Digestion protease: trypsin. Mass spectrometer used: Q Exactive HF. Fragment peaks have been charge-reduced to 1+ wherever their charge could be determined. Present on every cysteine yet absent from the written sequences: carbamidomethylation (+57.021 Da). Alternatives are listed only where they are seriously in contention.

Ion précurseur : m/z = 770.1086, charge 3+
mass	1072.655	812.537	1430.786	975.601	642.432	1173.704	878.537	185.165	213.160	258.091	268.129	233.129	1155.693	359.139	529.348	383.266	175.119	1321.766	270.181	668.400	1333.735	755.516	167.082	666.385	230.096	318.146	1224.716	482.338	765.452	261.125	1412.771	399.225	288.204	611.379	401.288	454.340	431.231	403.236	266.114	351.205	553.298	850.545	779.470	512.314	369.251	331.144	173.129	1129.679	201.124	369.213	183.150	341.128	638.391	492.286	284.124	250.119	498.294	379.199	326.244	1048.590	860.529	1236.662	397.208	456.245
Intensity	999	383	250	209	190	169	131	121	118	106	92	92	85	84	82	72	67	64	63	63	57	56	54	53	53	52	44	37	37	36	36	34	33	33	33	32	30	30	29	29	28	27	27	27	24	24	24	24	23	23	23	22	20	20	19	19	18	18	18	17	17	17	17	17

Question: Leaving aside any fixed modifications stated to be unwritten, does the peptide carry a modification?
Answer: No, there is none to report.

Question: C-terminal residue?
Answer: R, arginine.

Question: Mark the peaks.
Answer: y1 = 175.119 | y2 = 288.204 | y3 = 401.288 | y4 = 529.348 | y5 = 642.432 | y6 = 755.516 | y7 = 812.537 | y9 = 1072.655 | y10 = 1173.704 | y12 = 1430.786 | y19²⁺ = 1048.590 | b2 = 213.160 | b3 = 326.244 | b4 = 383.266 | b5 = 482.338 | b6 = 611.379 | b7 = 668.400 | b8 = 765.452 | b9 = 878.537 | b12 = 1236.662 | y10-H2O = 1155.693 | y12-H2O = 1412.771 | b9-H2O = 860.529 | a2 = 185.165 | a5 = 454.340 | a9 = 850.545 | int. PC-CO = 230.096 | int. PY-CO = 233.129 | int. PC = 258.091 | int. PY = 261.125 | int. EGP-H2O = 266.114 | int. VLG = 270.181 | int. EGP = 284.124 | int. PYG = 318.146 | int. PCT-H2O = 341.128 | int. PCT = 359.139 | int. VLGV = 369.251 | int. EGPL = 397.208 | int. LGVE = 399.225 | int. PYGI = 431.231

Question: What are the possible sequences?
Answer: LVLGVEGPLPCTPYGIIQLLR [99%]

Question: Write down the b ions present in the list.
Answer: b2, b3, b4, b5, b6, b7, b8, b9 and b12.

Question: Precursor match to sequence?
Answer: The expected m/z is 770.1081, making the error +0.7 ppm.